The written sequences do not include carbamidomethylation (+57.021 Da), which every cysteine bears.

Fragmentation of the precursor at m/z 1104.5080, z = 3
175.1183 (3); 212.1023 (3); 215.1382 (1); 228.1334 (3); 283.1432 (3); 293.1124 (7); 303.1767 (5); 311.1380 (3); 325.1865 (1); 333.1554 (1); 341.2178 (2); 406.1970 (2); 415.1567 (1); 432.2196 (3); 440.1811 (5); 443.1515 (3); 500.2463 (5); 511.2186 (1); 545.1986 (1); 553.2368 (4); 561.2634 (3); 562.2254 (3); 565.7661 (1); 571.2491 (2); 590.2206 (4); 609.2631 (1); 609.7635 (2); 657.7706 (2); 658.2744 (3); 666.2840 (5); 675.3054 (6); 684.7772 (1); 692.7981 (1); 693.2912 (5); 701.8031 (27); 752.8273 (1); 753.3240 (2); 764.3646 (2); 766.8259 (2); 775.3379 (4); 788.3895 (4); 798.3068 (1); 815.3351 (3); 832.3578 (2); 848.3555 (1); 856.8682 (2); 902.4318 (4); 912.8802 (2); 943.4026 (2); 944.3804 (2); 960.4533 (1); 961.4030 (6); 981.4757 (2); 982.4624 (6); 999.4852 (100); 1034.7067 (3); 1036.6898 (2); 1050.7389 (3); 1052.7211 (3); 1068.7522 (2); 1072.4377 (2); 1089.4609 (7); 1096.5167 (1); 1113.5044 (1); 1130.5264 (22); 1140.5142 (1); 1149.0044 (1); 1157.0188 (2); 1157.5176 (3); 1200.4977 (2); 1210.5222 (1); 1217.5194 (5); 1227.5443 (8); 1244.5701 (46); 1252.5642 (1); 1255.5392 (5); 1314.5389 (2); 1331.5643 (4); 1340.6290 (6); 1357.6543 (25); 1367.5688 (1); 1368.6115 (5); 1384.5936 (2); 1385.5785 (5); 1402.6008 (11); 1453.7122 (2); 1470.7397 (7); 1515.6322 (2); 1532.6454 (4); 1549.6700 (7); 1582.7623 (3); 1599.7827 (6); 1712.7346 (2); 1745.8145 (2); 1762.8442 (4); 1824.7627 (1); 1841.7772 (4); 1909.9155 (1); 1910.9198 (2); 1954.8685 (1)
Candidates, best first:
* (fo)-ADNNFNKEQQNAFYEILNMPNLNEEQR (75%)
* other (25%)
Precursor neutral mass: 3310.502 Da
Marked peaks:
- y1, 175.1183
- y2, 303.1767
- y3, 432.2196
- y4, 561.2634
- y5, 675.3054
- y6, 788.3895
- y7, 902.4318
- y8, 999.4852
- y8^2, 500.2463
- y9, 1130.5264
- y9^2, 565.7661
- y10, 1244.5701
- y11, 1357.6543
- y12, 1470.7397
- y13, 1599.7827
- y14, 1762.8442
- y15, 1909.9155
- b4, 443.1515
- b5, 590.2206
- b7, 832.3578
- b8, 961.4030
- b9, 1089.4609
- b10, 1217.5194
- b10^2, 609.2631
- b11, 1331.5643
- b11^2, 666.2840
- b12, 1402.6008
- b12^2, 701.8031
- b13, 1549.6700
- b13^2, 775.3379
- b14, 1712.7346
- b14^2, 856.8682
- b15, 1841.7772
- b16, 1954.8685
- b19^2, 1157.0188
- y5-17, 658.2744
- y8-18, 981.4757
- y8-17, 982.4624
- y9-17, 1113.5044
- y10-17, 1227.5443
- y11-17, 1340.6290
- y12-17, 1453.7122
- y13-17, 1582.7623
- y14-17, 1745.8145
- b7-17, 815.3351
- b8-17, 944.3804
- b9-17, 1072.4377
- b10-17, 1200.4977
- b11-17, 1314.5389
- b11-17^2, 657.7706
- b12-18, 1384.5936
- b12-17, 1385.5785
- b12-18^2, 692.7981
- b12-17^2, 693.2912
- b13-17, 1532.6454
- b13-17^2, 766.8259
- b14-17^2, 848.3555
- b15-17, 1824.7627
- b15-17^2, 912.8802
- a4, 415.1567
- a5, 562.2254
- int. PN, 212.1023
- int. LN, 228.1334
- int. FY-28, 283.1432
- int. YE, 293.1124
- int. FY, 311.1380
- int. PNL, 325.1865
- int. NAF, 333.1554
- int. ILN, 341.2178
- int. YEI, 406.1970
- int. FYE, 440.1811
- int. AFYE, 511.2186
- b10^2 iso1, 609.7635
- b19^2 iso1, 1157.5176
- y15 iso1, 1910.9198

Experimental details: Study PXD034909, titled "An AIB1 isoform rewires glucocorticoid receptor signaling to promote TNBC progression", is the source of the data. This one is from Homo sapiens. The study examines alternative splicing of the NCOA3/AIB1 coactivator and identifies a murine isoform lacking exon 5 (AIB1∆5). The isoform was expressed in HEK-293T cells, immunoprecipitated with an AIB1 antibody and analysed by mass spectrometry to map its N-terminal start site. HEK-293T cells transfected with AIB1∆5 cDNA; anti-AIB1 immunoprecipitation, SDS elution, S-Trap Lys-C/trypsin digestion; nanoAcquity C18 150-min gradient, Orbitrap Fusion Lumos DDA with HCD. Recorded for this sample: strain: HEK-293T; material: cells; genotype: transient overexpression of murine AIB1 exon 5 skipped isoform (AIB1∆5); time: 24 h after transfection; treatment: pull-down with anti-AIB1 antibody; extract: AIB1 immunoprecipitate. The sample was digested using trypsin. Data were collected with HCD fragmentation on Orbitrap Fusion Lumos.